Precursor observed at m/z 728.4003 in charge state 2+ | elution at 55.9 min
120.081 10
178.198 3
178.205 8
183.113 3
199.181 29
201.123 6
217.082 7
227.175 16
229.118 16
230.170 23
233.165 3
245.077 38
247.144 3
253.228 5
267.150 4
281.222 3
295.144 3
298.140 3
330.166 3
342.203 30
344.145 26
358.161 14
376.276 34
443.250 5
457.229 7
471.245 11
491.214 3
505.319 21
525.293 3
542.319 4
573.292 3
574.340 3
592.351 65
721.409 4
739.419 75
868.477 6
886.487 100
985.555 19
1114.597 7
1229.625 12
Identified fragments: 120.08 is Imm-F, 199.18 is a2, 201.12 is internal LD-28, 217.08 is internal SE, 227.18 is b2, 229.12 is internal LD, 230.17 is whole tag, 245.08 is internal DE, 247.14 is internal VF, 267.15 is internal FF-28, 295.14 is internal FF, 342.20 is b3, 344.15 is internal DEV, 358.16 is internal LDE, 376.28 is y1, 443.25 is a4, 457.23 is internal LDEV, 471.25 is b4, 491.21 is internal DEVF, 505.32 is y2, 574.34 is y3-18, 592.35 is y3, 721.41 is y4-18, 739.42 is y4, 868.48 is y5-18, 886.49 is y5, 985.56 is y6, 1114.60 is y7, 1229.63 is y8
Rank 1: LLDEVFFSEK[TMT6plex], high, 99%
PTMs: a TMT 6/10/11-plex tag on K10
Chemical formula: C66[13C]4H107N12[15N]O20
Calculated monoisotopic mass: 1454.7860 Da
Mass error: +0.0 ppm
Intensity explained: 94%
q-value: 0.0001
Protein's organism: Mus musculus
Neutral mass: 1454.786 Da
Order taken from the database: none

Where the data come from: Source species: Mus musculus. Experimental condition: run type: fraction series; material: liver; genotype: Hlcs floxed; time: 24 h fasted; tmt mix: eGFP-injected control and iCre-injected Hlcs liver knockout; fraction: 2. Peptides were generated by digestion with trypsin. Note that the data were acquired on Orbitrap Fusion Lumos with HCD fragmentation.